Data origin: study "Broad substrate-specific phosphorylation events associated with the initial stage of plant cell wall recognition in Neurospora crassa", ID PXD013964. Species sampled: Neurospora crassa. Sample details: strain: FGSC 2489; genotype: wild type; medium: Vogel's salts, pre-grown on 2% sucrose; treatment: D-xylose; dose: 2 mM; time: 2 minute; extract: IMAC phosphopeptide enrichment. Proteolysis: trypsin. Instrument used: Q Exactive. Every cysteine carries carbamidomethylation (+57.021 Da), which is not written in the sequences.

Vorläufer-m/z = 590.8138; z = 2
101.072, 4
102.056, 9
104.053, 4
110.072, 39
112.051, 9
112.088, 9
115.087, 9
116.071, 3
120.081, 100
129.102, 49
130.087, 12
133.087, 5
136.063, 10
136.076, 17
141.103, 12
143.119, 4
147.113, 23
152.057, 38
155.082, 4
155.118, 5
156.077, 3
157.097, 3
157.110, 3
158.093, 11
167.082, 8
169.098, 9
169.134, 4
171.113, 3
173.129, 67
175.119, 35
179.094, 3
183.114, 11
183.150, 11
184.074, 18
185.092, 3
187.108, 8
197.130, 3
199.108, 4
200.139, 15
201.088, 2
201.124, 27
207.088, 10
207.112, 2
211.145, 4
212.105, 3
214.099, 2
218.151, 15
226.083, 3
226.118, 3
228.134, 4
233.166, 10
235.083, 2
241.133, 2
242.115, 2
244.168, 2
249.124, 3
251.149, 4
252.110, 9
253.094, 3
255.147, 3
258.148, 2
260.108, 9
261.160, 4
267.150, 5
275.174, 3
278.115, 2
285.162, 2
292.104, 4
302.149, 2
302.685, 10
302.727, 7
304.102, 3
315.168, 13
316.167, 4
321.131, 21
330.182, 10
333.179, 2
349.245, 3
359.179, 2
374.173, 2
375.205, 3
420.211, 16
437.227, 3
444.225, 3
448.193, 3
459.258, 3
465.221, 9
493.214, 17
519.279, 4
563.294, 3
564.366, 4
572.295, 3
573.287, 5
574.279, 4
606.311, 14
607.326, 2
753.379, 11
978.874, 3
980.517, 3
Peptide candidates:
1) SLNLFSVSDAK, probability 99%
Modifications: none | Elemental formula: C52H85N13O18 | Calculated monoisotopic mass: 1179.6136 Da | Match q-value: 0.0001 | Protein match: Eukaryotic translation initiation factor 3 subunit B (prt-1, Q7S464) | Organism: Neurospora crassa | Precursor neutral mass: 1179.613 Da | Residues whose order the peaks leave open: S1-L2
Fragment assignments: y1 (147.113), y2 (218.151), y3 (333.179), y4 (420.211), y5 (519.279), y6 (606.311), y7 (753.379), y9 (980.517), b2 (201.124), b3 (315.168), y1-H2O (129.102), y1-NH3 (130.087), y2-H2O (200.139), b2-H2O (183.114), a2 (173.129), int. NLF (375.205), Imm-F (120.081)